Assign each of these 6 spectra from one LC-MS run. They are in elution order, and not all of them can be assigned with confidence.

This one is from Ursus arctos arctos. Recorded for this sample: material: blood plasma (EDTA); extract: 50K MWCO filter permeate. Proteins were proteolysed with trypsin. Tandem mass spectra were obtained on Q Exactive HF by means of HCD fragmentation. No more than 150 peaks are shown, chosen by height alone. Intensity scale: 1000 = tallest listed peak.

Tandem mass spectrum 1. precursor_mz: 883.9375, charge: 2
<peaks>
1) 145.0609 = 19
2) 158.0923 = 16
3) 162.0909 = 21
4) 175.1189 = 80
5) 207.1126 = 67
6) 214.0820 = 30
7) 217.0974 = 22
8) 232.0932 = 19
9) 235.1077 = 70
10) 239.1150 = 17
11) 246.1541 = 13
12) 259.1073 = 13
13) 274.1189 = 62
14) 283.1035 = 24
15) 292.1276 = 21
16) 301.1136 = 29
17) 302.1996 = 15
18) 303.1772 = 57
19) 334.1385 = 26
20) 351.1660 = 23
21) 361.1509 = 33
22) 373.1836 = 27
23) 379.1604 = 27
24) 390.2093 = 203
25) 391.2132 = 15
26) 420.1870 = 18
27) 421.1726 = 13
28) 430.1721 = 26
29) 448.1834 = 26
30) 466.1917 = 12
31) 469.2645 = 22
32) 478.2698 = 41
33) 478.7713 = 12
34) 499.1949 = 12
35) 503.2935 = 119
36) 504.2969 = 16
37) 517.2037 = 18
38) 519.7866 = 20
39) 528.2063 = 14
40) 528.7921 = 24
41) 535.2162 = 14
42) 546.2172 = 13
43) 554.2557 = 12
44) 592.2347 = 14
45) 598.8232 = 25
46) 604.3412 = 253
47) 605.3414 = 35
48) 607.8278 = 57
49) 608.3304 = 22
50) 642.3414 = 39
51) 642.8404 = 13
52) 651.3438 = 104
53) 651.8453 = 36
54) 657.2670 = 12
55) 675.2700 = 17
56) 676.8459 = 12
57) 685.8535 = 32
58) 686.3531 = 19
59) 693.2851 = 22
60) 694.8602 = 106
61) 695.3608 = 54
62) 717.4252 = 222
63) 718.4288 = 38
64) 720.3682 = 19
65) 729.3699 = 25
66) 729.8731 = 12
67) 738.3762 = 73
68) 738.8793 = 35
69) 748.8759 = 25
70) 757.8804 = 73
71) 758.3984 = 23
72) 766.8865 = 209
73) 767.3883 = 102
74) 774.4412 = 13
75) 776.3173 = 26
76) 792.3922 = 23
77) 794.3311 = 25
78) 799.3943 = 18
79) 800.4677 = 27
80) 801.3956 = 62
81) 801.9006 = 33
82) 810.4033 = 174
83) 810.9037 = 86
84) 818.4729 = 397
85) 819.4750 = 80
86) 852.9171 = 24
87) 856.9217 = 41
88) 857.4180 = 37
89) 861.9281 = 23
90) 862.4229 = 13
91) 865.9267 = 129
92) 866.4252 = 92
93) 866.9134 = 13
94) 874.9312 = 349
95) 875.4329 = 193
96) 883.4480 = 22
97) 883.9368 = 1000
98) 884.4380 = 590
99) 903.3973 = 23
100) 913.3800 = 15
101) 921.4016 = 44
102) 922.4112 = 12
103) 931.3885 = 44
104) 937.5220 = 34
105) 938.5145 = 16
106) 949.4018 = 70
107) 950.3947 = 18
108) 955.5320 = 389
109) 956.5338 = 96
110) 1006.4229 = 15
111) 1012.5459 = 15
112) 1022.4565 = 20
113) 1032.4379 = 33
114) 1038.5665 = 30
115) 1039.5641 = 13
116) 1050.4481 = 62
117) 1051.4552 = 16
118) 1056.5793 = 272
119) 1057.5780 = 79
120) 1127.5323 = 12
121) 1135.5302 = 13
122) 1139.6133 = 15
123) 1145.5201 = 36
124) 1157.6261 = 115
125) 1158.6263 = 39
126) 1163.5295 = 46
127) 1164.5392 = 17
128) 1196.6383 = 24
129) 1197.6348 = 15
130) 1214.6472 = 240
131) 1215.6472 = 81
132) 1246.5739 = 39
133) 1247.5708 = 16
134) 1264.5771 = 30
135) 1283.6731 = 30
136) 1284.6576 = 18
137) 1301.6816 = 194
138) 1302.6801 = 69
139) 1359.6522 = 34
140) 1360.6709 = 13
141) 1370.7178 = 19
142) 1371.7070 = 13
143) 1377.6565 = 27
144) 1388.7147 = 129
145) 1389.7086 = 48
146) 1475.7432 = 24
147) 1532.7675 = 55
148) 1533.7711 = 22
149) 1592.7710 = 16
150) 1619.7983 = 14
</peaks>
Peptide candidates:
* FSGSSSGTTHTLTISGAR: 75%
Annotated peaks: prec^2 883.9368; prec^2 13C 884.4380; y8 818.4729; y9 955.5320; prec-H2O^2 874.9312; y10 1056.5793; y6 604.3412; y12 1214.6472; y7 717.4252; y16^2 766.8865; y4 390.2093; y13 1301.6816; prec-H2O^2 13C 875.4329; y17^2 810.4033; y14 1388.7147; y5 503.2935; y11 1157.6261; y14^2 694.8602; y13^2 651.3438; y16^2 13C 767.3883; y9 13C 956.5338; y17^2 13C 810.9037; y12 13C 1215.6472; y1 175.1189; y8 13C 819.4750; y10 13C 1057.5780; y15^2 738.3762; y16-H2O^2 757.8804; b2 235.1077; b10 949.4018; y13 13C 1302.6801; a2 207.1126; b3-H2O 274.1189; b11 1050.4481; y17-H2O^2 801.3956; y3 303.1772; y12^2 607.8278; y16 1532.7675; y14^2 13C 695.3608; y14 13C 1389.7086; b12 1163.5295; b10-H2O 931.3885; a10 921.4016; y9^2 478.2698; y11 13C 1158.6263; b13-H2O 1246.5739; y13-H2O^2 642.3414; y7 13C 718.4288; y13^2 13C 651.8453; b12-H2O 1145.5201; y6 13C 605.3414; y15^2 13C 738.8793; b14-H2O 1359.6522; y9-H2O 937.5220; y17-H2O^2 13C 801.9006; b4-H2O 361.1509; b11-H2O 1032.4379; y14-H2O^2 685.8535; y10-H2O 1038.5665; int. SGS-H2O 214.0820; b13 1264.5771; y13-H2O 1283.6731; y4-NH3 373.1836; y8-H2O 800.4677; b14 1377.6565; b4 379.1604; b5-H2O 448.1834; y12-H2O^2 598.8232; y15-H2O^2 729.3699; b9-H2O 794.3311; y15 1475.7432; y12-H2O 1196.6383; y10^2 528.7921; a4 351.1660; y12^2 13C 608.3304; b2-H2O 217.0974; b8-H2O 693.2851; y16 13C 1533.7711; y9-H2O^2 469.2645; b3 292.1276; y10-H2O^2 519.7866; a11 1022.4565; int. SGS 232.0932; int. SG 145.0609; y14-H2O^2 13C 686.3531; y13-NH3 1284.6576; int. TH 239.1150; b12 13C 1164.5392; b13-H2O 13C 1247.5708; b11 13C 1051.4552; y5 13C 504.2969; y1-NH3 158.0923; y4 13C 391.2132; y11-H2O 1139.6133; y12-H2O 13C 1197.6348; y17 1619.7983; b6-H2O 535.2162; b7-H2O 592.2347; y13-H2O^2 13C 642.8404; y10-H2O 13C 1039.5641; a12 1135.5302; y2 246.1541; y15-H2O^2 13C 729.8731; b5 466.1917; y9^2 13C 478.7713; a10 13C 922.4112

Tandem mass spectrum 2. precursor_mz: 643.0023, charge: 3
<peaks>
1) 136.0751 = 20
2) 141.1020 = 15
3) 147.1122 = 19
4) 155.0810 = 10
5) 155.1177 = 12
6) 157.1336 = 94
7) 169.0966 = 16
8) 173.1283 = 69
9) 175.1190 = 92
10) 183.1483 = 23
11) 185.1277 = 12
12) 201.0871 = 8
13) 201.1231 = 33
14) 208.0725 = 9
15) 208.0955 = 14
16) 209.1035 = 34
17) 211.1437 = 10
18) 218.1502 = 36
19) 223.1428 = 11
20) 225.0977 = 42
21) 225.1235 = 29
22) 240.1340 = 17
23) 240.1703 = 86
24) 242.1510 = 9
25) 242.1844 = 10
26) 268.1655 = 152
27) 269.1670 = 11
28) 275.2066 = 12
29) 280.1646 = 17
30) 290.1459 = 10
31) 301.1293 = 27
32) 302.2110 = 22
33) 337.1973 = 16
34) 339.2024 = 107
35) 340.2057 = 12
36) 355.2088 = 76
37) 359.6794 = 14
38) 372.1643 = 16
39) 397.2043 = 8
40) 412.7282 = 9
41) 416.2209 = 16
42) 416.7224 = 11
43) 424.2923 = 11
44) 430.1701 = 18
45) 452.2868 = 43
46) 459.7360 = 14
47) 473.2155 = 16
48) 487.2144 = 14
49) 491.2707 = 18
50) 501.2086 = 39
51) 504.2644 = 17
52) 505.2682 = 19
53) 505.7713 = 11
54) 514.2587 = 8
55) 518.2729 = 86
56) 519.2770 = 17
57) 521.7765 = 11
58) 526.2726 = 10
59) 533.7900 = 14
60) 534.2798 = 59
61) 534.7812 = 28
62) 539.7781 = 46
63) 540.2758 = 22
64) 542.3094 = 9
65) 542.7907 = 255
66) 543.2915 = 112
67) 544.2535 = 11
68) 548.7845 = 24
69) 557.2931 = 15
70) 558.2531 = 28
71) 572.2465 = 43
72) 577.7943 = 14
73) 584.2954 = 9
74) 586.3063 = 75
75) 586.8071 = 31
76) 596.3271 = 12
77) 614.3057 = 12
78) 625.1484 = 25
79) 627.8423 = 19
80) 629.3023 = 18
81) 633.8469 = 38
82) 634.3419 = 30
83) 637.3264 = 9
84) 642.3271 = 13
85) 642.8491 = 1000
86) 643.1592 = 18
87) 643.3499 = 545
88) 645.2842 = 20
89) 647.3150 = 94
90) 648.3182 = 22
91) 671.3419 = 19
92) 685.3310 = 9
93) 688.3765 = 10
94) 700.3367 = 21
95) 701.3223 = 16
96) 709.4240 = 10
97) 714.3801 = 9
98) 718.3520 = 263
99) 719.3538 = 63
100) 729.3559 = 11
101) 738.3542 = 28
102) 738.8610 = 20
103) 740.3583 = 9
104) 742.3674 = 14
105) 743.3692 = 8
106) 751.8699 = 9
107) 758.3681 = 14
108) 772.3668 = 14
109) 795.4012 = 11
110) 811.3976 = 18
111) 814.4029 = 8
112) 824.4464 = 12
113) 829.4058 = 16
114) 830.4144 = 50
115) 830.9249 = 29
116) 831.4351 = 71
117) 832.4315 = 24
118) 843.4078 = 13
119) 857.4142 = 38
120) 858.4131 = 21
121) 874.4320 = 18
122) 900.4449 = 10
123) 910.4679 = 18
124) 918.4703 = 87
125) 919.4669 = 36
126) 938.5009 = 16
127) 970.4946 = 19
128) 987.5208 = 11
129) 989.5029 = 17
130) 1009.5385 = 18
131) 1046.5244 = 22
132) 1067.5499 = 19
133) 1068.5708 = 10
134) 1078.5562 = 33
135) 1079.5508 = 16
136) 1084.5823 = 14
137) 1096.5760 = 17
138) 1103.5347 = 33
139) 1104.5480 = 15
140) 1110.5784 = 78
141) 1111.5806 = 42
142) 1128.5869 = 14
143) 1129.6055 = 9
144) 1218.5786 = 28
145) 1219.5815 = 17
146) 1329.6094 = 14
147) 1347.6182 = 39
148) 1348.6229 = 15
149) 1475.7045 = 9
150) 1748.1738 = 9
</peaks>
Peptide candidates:
* [Delta:H(2)C(2)]-LQALKEDGGASLAEYHAK: 90%
Mods: an acetaldehyde adduct on the N-terminus
Mass error: +0.2 ppm
Stretches of unproven order: L1-Q2
Annotated peaks: y6 718.3520; b2 268.1655; b3 339.2024; int. AL-CO 157.1336; y5 647.3150; y8 918.4703; a2 240.1703; y4 518.2729; y3 355.2088; y7 831.4351; y6 13C 719.3538; y16^2 830.4144; b11-H2O^2 539.7781; b4 452.2868; y13 1347.6182; int. AEYH 501.2086; y8 13C 919.4669; y2 218.1502; int. HA 209.1035; y2-NH3 201.1231; b11-H2O 1078.5562; y14^2 738.3542; y12 1218.5786; int. YH 301.1293; b11^2 548.7845; y7 13C 832.4315; y5 13C 648.3182; b11-H2O^2 13C 540.2758; y10 1046.5244; y6-H2O 700.3367; Imm-Y 136.0751; y14^2 13C 738.8610; b10^2 505.2682; y1 147.1122; y5-H2O 629.3023; int. EYH 430.1701; b10 1009.5385; y4 13C 519.2770; y12 13C 1219.5815; y9 989.5029; int. YHA 372.1643; y6-NH3 701.3223; y3-H2O 337.1973; b11-H2O 13C 1079.5508; b9 938.5009; y7^2 416.2209; y13 13C 1348.6229; y8^2 459.7360; y13-H2O 1329.6094; y6^2 359.6794; b3 13C 340.2057; b12-H2O^2 596.3271; b7 824.4464; int. AL 185.1277; b2 13C 269.1670; a4 424.2923; y7^2 13C 416.7224; b10^2 13C 505.7713; y14-H2O^2 729.3559; b6 709.4240; int. LK 242.1844; prec-NH3^3 637.3264; b7^2 412.7282; y14 1475.7045; int. AE 201.0871; y7-NH3 814.4029

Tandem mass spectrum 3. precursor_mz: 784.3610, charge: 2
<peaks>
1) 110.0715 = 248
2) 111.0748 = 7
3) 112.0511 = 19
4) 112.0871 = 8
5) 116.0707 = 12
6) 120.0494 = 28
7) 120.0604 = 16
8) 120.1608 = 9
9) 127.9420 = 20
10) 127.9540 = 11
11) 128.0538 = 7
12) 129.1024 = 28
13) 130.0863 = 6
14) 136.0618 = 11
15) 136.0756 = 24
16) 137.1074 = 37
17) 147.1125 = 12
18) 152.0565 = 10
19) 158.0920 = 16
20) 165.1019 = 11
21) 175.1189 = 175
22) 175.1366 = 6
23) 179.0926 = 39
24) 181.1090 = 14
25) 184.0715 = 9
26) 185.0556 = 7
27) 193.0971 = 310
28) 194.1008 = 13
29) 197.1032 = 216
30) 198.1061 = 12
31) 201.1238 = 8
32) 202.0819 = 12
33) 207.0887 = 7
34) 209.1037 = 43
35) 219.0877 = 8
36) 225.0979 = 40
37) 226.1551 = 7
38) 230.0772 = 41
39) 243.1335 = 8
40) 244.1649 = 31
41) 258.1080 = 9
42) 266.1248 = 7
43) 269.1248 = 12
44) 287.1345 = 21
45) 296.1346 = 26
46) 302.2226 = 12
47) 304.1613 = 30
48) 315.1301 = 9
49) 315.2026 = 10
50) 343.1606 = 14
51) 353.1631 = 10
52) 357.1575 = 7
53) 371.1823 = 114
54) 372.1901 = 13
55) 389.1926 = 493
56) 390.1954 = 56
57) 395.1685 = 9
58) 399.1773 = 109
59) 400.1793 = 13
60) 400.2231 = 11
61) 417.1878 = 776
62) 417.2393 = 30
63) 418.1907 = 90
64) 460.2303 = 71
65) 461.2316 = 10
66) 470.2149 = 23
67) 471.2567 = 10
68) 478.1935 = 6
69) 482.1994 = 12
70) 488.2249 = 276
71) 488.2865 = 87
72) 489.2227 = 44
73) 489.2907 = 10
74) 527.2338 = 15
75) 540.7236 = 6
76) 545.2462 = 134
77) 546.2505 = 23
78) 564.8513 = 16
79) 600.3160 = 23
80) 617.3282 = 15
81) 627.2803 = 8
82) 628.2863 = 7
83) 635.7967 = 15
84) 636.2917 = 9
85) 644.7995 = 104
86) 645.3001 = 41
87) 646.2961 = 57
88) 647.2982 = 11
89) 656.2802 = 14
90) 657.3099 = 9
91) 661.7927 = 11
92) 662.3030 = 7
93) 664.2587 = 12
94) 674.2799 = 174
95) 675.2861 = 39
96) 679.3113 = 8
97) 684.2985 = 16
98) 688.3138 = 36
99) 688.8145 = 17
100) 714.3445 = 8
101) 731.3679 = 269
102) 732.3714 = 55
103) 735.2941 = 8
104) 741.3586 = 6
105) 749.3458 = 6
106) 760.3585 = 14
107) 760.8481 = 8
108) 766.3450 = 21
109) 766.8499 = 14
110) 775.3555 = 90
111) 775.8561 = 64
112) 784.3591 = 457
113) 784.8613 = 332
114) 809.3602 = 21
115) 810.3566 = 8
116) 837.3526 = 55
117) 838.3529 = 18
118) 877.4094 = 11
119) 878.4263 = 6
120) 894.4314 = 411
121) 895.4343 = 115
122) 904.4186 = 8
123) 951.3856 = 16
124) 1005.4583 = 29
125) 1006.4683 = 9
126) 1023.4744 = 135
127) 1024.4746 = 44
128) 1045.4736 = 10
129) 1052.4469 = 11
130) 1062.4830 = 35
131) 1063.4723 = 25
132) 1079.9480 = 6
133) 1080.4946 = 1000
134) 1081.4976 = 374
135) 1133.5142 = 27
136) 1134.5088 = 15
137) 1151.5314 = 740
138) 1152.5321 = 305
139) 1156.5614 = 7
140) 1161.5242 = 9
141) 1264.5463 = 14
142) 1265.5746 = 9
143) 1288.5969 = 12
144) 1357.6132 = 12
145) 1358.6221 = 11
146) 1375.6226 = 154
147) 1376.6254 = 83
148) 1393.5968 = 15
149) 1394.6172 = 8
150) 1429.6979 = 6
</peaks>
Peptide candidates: not identified

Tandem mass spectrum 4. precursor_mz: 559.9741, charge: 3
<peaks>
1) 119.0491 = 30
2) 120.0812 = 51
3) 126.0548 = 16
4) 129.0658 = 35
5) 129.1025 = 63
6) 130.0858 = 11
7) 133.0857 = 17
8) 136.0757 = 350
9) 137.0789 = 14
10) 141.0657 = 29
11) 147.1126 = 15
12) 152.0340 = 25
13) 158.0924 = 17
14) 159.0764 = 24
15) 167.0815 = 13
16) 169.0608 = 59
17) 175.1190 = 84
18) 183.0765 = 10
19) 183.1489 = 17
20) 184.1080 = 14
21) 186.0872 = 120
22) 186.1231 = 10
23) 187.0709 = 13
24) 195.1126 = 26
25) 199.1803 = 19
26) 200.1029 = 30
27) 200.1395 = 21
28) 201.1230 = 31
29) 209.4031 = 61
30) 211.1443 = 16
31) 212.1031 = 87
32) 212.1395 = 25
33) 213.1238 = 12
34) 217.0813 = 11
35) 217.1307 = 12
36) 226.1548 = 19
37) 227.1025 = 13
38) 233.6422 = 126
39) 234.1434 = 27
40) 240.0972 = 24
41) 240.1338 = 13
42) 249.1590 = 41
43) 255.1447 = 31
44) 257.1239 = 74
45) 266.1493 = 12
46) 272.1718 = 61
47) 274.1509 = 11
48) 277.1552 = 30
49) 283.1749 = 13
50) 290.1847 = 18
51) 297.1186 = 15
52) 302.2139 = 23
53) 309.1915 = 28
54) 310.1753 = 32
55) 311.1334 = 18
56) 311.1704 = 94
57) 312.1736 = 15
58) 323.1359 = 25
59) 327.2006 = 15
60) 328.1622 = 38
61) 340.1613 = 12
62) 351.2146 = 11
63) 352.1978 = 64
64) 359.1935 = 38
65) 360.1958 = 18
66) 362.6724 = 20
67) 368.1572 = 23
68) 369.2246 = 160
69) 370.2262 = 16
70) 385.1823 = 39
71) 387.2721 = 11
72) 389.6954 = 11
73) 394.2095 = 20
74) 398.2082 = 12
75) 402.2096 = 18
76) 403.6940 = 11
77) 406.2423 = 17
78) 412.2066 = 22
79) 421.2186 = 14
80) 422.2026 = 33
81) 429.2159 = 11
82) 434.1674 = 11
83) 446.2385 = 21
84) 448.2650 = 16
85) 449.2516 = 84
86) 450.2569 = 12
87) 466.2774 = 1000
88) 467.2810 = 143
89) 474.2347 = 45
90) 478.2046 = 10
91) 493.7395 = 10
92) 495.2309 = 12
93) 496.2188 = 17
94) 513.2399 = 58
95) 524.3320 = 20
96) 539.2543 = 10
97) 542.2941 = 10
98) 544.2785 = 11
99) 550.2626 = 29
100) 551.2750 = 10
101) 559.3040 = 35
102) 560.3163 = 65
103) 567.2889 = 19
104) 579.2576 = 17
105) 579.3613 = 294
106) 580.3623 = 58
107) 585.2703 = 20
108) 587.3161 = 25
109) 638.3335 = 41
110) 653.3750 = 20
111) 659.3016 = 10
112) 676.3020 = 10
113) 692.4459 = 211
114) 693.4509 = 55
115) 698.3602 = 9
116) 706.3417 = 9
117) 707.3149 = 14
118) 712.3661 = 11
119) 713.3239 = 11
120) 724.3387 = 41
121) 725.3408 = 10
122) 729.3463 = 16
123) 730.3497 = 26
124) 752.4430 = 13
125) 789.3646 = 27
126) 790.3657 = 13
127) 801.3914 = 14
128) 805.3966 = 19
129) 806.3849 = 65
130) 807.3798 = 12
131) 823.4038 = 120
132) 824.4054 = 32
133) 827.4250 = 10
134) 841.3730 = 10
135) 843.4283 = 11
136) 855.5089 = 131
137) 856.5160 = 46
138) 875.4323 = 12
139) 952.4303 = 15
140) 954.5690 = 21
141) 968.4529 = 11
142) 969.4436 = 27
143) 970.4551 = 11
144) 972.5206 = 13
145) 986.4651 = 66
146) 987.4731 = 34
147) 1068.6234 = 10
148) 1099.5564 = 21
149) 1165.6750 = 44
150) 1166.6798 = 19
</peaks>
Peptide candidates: unidentified

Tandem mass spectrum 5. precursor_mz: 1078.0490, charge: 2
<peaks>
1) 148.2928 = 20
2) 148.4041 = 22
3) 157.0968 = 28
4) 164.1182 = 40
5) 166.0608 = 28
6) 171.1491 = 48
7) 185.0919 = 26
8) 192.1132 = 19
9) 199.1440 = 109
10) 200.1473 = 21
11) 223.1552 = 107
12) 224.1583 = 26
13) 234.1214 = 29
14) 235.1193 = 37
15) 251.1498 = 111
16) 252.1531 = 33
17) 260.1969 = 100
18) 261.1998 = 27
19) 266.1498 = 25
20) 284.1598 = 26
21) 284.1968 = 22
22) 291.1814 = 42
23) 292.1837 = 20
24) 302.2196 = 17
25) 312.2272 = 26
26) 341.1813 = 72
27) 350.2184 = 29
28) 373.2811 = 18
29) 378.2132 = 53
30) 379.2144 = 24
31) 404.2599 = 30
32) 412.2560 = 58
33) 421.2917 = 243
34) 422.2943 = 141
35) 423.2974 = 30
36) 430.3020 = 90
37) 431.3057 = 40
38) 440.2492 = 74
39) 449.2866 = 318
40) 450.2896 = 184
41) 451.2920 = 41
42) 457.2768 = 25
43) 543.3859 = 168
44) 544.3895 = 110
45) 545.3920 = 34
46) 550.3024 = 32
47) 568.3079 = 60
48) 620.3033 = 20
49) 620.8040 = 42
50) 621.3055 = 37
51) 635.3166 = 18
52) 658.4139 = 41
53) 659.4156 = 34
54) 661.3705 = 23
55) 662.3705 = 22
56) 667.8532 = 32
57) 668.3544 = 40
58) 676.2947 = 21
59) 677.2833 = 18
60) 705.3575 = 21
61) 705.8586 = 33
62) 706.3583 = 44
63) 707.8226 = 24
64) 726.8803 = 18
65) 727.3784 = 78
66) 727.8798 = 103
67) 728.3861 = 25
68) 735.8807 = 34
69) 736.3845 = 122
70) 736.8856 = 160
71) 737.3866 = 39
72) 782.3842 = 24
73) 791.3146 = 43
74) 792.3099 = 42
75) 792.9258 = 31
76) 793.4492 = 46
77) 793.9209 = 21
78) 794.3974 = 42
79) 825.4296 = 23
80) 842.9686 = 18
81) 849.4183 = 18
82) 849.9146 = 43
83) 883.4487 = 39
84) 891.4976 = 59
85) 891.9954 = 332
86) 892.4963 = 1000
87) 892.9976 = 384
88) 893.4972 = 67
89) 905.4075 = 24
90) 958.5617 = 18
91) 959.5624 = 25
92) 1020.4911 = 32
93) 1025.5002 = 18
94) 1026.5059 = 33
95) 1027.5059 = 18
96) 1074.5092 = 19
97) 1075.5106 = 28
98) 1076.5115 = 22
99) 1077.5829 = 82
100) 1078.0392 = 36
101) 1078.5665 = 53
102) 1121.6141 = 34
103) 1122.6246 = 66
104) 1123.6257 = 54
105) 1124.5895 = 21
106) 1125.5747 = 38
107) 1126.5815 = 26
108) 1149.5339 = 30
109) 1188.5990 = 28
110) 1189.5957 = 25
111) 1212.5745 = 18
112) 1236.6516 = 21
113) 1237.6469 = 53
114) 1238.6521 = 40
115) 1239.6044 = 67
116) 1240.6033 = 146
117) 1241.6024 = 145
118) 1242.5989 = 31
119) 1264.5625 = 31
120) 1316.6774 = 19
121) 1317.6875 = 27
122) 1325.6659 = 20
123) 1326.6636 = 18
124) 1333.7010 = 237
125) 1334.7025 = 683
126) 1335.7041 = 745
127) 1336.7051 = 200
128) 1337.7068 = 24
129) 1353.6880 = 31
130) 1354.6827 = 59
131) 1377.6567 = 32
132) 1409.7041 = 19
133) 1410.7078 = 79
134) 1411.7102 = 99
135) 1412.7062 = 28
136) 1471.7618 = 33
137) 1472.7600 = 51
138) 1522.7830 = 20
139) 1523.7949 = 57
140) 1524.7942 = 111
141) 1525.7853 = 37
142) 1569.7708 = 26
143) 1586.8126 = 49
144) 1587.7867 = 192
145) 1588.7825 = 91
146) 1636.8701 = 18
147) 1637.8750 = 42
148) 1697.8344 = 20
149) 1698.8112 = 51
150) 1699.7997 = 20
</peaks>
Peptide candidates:
* SPVGVQPILN[Deamidated]EHTFC[Carbamidomethyl]AGLSK: 90%
Mods: deamidation on N10 and carbamidomethylation on C15
Mass error: +2.6 ppm
Stretches of unproven order: S1-P2, P7-I8, H12-T13, C15-K20
Annotated peaks: y14 1587.7867; y14 13C 1588.7825; b5 440.2492; b4 341.1813; b6 568.3079; a5 412.2560; y15-NH3 1698.8112; y15-NH3^2 849.9146; y14^2 794.3974; prec^2 1078.0392; b6-H2O 550.3024; y9 1020.4911; y12 1377.6567; y11 1264.5625; y10 1149.5339; a2 157.0968; b2 185.0919; b3 284.1598; y14-H2O 1569.7708; b3-H2O 266.1498; y5-H2O 457.2768; y7 782.3842; y15-H2O 1697.8344; y15-H2O^2 849.4183; y6 635.3166

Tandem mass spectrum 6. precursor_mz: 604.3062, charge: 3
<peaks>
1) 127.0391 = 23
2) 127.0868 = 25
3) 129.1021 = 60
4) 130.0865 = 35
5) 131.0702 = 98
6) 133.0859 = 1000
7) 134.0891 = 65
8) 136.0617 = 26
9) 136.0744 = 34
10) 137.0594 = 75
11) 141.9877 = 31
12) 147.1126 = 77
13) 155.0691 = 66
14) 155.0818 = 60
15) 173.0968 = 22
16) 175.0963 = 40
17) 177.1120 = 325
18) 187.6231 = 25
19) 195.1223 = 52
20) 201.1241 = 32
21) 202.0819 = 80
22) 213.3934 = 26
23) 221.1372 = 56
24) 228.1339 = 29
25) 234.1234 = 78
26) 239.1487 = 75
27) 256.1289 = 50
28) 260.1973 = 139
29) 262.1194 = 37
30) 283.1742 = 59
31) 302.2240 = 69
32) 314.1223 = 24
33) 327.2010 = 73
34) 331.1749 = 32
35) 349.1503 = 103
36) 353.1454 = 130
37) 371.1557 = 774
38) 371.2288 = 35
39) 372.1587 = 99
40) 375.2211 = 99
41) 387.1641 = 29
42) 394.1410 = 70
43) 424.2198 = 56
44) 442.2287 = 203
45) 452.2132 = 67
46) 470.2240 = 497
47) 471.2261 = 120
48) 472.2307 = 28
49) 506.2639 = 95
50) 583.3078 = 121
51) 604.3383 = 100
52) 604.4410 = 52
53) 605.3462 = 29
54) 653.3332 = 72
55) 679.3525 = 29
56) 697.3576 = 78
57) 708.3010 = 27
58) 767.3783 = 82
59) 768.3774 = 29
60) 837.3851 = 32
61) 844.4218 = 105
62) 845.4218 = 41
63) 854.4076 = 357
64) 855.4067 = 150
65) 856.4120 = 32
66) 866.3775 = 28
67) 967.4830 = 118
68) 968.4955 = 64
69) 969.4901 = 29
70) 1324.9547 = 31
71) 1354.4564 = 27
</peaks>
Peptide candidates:
* [Delta:H(2)C(2)]-AGTDVINFLSNFMDLK: 90%
Mods: an acetaldehyde adduct on the N-terminus
Mass error: -0.2 ppm
Stretches of unproven order: A1-G2
Annotated peaks: b4 371.1557; b5 470.2240; y7 854.4076; a5 442.2287; y7 13C 855.4067; y2 260.1973; b4-H2O 353.1454; b6 583.3078; b5 13C 471.2261; y8 967.4830; b8 844.4218; int. SNF 349.1503; b4 13C 372.1587; y3 375.2211; y4 506.2639; y6 767.3783; int. SN 202.0819; b7 697.3576; int. NF-CO 234.1234; y1 147.1126; int. VIN 327.2010; y5 653.3332; int. FMD 394.1410; b5-H2O 452.2132; y1-H2O 129.1021; b2 155.0818; b3 256.1289; b8 13C 845.4218; int. NF 262.1194; y1-NH3 130.0865; int. LS 201.1241; y7-NH3 837.3851; y7 13C2 856.4120; a3 228.1339; y6 13C 768.3774; b5 13C2 472.2307; a2 127.0868